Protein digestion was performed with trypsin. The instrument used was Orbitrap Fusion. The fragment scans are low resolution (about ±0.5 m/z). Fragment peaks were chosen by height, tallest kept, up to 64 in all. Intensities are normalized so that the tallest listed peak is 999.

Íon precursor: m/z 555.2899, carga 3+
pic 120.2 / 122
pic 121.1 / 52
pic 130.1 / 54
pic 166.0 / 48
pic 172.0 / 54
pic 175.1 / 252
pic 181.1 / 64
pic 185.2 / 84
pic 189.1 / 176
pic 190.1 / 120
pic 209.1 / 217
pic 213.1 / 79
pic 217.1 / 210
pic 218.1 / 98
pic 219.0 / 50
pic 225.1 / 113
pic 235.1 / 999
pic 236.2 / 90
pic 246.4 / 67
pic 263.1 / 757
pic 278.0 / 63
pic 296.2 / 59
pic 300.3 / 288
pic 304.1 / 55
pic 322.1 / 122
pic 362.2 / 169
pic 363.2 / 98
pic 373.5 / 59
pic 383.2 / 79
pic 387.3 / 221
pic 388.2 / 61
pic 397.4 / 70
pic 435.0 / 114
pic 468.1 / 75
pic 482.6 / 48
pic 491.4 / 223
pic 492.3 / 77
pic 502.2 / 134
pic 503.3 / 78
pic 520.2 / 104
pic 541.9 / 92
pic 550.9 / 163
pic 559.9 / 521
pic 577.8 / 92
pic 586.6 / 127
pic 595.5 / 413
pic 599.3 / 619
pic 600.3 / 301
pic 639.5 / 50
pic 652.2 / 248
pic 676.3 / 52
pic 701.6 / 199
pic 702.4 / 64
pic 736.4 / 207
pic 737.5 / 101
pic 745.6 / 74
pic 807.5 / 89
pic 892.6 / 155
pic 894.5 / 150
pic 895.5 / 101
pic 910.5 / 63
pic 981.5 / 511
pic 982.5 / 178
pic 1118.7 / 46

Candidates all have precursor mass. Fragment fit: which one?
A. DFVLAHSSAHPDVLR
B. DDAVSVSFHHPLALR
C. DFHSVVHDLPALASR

A, sequence DFVLAHSSAHPDVLR.

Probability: 99%
Peak assignments: 120.2 -> imm F, 175.1 -> y1, 235.1 -> a2, 263.1 -> b2, 300.3 -> y5²⁺, 362.2 -> b3, 387.3 -> y3, 388.2 -> y3 M+1, 435.0 -> y12³⁺, 491.4 -> y9²⁺, 502.2 -> y4, 550.9 -> y10-H2O²⁺, 559.9 -> y10²⁺, 595.5 -> y11²⁺, 599.3 -> y5, 600.3 -> y5 M+1, 639.5 -> b12²⁺, 652.2 -> y12²⁺, 701.6 -> y13²⁺, 736.4 -> y6, 737.5 -> y6 M+1, 745.6 -> b14²⁺, 807.5 -> y7, 894.5 -> y8, 895.5 -> y8 M+1, 910.5 -> b9-H2O, 981.5 -> y9, 982.5 -> y9 M+1, 1118.7 -> y10